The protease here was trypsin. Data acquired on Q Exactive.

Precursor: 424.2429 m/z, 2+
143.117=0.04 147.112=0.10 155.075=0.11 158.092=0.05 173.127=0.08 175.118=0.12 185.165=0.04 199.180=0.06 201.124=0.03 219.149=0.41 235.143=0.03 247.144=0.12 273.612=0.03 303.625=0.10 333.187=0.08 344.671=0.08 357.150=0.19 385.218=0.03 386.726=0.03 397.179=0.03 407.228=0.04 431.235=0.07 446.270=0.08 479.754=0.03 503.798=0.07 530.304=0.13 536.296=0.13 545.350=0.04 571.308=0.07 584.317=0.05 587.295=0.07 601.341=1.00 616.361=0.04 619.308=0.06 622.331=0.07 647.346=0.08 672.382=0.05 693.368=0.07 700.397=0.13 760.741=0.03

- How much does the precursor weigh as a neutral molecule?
  (m/z − 1.00728) × 2 = 846.471 Da.

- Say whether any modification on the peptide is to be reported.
  None to report.

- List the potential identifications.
  FVAVQQR
ID confidence: 99%

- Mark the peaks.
  158.092: y1-NH3 | 175.118: y1 | 219.149: a2 | 247.144: b2 | 431.235: y3 | 530.304: y4 | 584.317: y5-NH3 | 601.341: y5

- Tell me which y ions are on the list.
  y1, y3, y4 and y5.

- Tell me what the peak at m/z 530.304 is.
  The peak at m/z 530.304 is y4: the last 4 residues (VQQR), charge 1+.

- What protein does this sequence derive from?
  (thale cress) hypothetical protein (AT9943_LOCUS14487, A0A7G2EV87), residues 1033 to 1039; it is shared, with other genes numbering 5.

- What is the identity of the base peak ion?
  m/z 601.341 is due to y5, that is, the last 5 residues (AVQQR), charge 1+.